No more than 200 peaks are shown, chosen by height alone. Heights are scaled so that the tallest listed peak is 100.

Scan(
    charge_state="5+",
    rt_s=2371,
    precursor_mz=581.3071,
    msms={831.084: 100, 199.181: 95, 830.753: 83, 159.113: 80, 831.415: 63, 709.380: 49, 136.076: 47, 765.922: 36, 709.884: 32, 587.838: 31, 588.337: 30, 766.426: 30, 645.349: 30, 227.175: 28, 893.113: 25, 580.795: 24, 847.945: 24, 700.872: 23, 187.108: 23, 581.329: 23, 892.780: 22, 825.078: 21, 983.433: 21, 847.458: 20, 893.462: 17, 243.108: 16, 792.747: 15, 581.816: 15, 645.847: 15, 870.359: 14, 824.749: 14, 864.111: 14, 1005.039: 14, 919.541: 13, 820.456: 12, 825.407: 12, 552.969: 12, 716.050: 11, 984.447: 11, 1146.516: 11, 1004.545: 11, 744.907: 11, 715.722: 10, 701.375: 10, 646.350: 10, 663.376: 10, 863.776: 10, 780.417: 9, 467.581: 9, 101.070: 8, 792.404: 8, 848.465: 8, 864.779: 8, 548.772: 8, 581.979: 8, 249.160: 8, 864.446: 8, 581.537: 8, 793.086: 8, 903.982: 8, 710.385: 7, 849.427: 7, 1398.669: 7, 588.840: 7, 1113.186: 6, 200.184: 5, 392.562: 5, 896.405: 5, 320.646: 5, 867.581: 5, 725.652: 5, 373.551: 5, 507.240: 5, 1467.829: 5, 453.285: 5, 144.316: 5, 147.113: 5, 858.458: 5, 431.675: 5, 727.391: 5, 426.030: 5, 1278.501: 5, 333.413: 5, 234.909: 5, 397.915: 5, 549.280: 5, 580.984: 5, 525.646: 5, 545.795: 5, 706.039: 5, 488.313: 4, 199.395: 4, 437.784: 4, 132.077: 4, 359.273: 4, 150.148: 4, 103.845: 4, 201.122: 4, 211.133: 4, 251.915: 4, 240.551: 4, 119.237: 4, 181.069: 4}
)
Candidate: LISVDTEHSNIYLQN[Deamidated]GPDRIGRLYK
Posterior probability: 98%
Modified residues: deamidation on N15 | Calculated monoisotopic mass: 2901.4985 Da | Mass error: +0.2 ppm | Share of listed intensity explained: 65% | Protein: Ceruloplasmin (CP, P00450) | Protein positions: 44-68 | Taxon: Homo sapiens | Residues the ladder does not order: T6-E7, S9-N10, G16-D18, R19-Y24
What each peak is:
101.070 → immonium Q
136.076 → immonium Y
147.113 → y1
159.113 → SV-CO internal
187.108 → SV internal
199.181 → a2
200.184 → a2 13C
201.122 → IS internal
227.175 → b2
453.285 → y7^2
548.772 → b10^2
587.838 → y10^2
588.337 → y10^2 13C
588.840 → y10^2 13C2
645.349 → y11^2
645.847 → y11^2 13C
646.350 → y11^2 13C2
700.872 → y12-NH3^2
701.375 → y12-NH3^2 13C
709.380 → y12^2
709.884 → y12^2 13C
710.385 → y12^2 13C2
715.722 → y18^3
765.922 → y13^2
766.426 → y13^2 13C
792.404 → y20^3
830.753 → y21^3
831.084 → y21^3 13C
831.415 → y21^3 13C2
847.458 → y14^2
863.776 → y22^3
864.111 → y22^3 13C
864.446 → y22^3 13C2
864.779 → y22^3 13C3
892.780 → y23^3
893.113 → y23^3 13C
903.982 → y15^2
1004.545 → y17^2
1005.039 → y17^2 13C

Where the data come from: The material is from Homo sapiens. The peptides come from proteins digested with trypsin. Fragmentation | HCD.